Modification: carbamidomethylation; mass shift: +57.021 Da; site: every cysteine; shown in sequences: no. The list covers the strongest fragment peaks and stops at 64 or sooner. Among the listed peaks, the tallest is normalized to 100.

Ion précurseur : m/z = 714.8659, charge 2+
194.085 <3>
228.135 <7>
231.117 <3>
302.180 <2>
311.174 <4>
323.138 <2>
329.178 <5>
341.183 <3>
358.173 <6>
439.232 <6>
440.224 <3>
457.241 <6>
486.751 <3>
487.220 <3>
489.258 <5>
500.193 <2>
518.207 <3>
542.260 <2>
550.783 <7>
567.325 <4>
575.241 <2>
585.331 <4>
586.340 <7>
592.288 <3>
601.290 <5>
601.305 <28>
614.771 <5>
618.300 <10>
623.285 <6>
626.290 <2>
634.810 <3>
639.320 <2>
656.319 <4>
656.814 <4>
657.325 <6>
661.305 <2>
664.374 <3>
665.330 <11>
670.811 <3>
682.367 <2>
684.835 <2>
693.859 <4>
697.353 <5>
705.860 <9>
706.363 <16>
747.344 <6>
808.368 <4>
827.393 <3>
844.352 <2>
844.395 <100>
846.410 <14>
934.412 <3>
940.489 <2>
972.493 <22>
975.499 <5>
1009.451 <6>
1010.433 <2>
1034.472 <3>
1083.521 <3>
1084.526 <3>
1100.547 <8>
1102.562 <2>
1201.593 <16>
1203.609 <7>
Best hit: VQTQKPEEWQR (99%)
Modifications: none
Monoisotopic mass: 1427.7157 Da
Precursor mass error: +1.1 ppm
Explained intensity: 70%
Bond coverage: 8 of 10
Observed mass: 1427.717 Da
Order taken from the database: W9-R11
Ions assigned: 489.258: y3+ | 618.300: y4+ | 747.344: y5+ | 844.395: y6+ | 972.493: y7+ | 486.751: y7++ | 1100.547: y8+ | 550.783: y8++ | 1201.593: y9+ | 601.305: y9++ | 665.330: y10++ | 228.135: b2+ | 329.178: b3+ | 457.241: b4+ | 585.331: b5+ | 940.489: b8+ | 1083.521: y8-NH3+ | 542.260: y8-NH3++ | 592.288: y9-H2O++ | 656.319: y10-H2O++ | 656.814: y10-NH3++ | 311.174: b3-H2O+ | 439.232: b4-H2O+ | 567.325: b5-H2O+ | 664.374: b6-H2O+ | 705.860: precursor-H2O++ | 706.363: precursor-NH3++ | 358.173: int QTQ | 1084.526: y8-NH3+ M+1

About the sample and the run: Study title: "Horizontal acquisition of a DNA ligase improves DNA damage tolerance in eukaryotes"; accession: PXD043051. Taxon: Adineta vaga. Experimental condition: material: whole animal soluble protein extract. Proteolysis was carried out with trypsin. Acquisition was done on timsTOF Pro.